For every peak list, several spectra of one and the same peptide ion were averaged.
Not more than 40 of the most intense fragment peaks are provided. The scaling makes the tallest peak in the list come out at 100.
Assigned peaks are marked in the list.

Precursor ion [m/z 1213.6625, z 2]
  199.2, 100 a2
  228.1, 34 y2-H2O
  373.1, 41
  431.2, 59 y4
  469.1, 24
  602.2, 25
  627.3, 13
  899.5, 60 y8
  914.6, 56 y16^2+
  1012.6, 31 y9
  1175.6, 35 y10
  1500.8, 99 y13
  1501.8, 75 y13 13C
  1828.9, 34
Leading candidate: IILDGSPETPIDYIQVQIANVK
How sure: 0.90
PTMs: none; Share of listed intensity explained: 80%; Backbone bonds with an ion: 6 of 21; Order taken from the database: I1-S6, P7-T9, P10-D12, Q15-I18, A19-K22

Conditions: Sample species: Zea mays. Frag. method: HCD. Expect fragment mass errors of up to 0.5 m/z.